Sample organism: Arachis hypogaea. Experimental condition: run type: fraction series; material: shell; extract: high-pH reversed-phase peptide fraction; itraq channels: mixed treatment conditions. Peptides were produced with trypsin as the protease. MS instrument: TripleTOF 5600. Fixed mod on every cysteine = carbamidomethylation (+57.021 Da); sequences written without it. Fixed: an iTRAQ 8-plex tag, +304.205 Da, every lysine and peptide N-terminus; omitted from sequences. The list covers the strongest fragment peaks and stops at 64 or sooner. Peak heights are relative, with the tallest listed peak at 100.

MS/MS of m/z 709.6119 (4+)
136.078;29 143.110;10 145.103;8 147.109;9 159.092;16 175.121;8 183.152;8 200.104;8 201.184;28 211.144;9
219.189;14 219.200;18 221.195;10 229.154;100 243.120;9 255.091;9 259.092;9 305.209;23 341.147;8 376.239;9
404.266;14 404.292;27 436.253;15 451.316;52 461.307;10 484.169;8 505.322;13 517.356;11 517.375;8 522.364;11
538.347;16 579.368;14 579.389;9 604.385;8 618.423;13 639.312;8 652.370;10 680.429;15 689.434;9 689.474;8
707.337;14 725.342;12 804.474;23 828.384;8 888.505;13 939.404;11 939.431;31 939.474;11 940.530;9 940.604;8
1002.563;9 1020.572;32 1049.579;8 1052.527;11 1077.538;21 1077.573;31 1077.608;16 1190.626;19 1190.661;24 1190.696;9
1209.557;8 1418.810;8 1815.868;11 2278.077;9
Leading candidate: MSDSVDLSSYAQNLPGWTGAK
Confidence in the match: 0.90
Monoisotopic mass: 2834.4370 Da
Error: -6.5 ppm
Explained intensity: 29%
Order not fixed by the main ion series: S2-S4, V5-D6, S8-L14, P15-W17
Assignments:
136.078;29[Imm-Y] 143.110;10[unknown] 145.103;8[unknown] 147.109;9[unknown] 159.092;16[Imm-W] 175.121;8[unknown] 183.152;8[unknown] 200.104;8[unknown] 201.184;28[unknown] 211.144;9[unknown]
219.189;14[unknown] 219.200;18[unknown] 221.195;10[unknown] 229.154;100[unknown] 243.120;9[unknown] 255.091;9[unknown] 259.092;9[unknown] 305.209;23[unknown] 341.147;8[unknown] 376.239;9[unknown]
404.266;14[unknown] 404.292;27[unknown] 436.253;15[b1] 451.316;52[y1] 461.307;10[unknown] 484.169;8[unknown] 505.322;13[y2-NH3] 517.356;11[unknown] 517.375;8[unknown] 522.364;11[y2]
538.347;16[unknown] 579.368;14[y3] 579.389;9[unknown] 604.385;8[unknown] 618.423;13[unknown] 639.312;8[unknown] 652.370;10[unknown] 680.429;15[y4] 689.434;9[unknown] 689.474;8[unknown]
707.337;14[b4-H2O] 725.342;12[b4] 804.474;23[unknown] 828.384;8[unknown] 888.505;13[unknown] 939.404;11[unknown] 939.431;31[b6] 939.474;11[unknown] 940.530;9[unknown] 940.604;8[unknown]
1002.563;9[y7-H2O] 1020.572;32[y7] 1049.579;8[unknown] 1052.527;11[b7] 1077.538;21[unknown] 1077.573;31[unknown] 1077.608;16[unknown] 1190.626;19[unknown] 1190.661;24[unknown] 1190.696;9[unknown]
1209.557;8[unknown] 1418.810;8[unknown] 1815.868;11[b14] 2278.077;9[unknown]